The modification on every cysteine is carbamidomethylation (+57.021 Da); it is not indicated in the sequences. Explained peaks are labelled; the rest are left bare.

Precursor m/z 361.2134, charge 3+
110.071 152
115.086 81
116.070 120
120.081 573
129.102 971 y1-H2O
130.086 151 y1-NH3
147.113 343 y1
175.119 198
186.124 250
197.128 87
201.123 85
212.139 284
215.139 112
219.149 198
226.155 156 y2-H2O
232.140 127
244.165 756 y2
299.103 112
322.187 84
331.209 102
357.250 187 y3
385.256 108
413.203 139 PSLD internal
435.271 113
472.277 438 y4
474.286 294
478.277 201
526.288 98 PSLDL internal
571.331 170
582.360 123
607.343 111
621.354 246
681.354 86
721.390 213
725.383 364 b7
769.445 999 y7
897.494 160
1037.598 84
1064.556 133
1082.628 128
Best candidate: (+26)-TGKPSLDLPK
How sure: 85%
Other possibilities: -
Mods: an acetaldehyde adduct on the N-terminus | Calculated monoisotopic mass: 1080.6179 Da | Explained intensity: 49% | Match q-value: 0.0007 | Protein match: Photosystem II CP47 reaction center protein (psbB, Q3C1K3) | Location: 128-137 | Precursor neutral mass: 1080.618 Da

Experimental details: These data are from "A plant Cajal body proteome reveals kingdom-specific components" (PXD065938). Source organism: Nicotiana benthamiana. Sample conditions: material: leaf nuclear fractions and isolated Cajal bodies; extract: fluorescence-activated sorted nuclei and particles, crosslink reversed; method: label-free, Orbitrap Exploris 480, top20 HCD; pooled peak list. The protease used was trypsin. Fragment m/z values are singly charged equivalents where a charge could be assigned, and as recorded otherwise.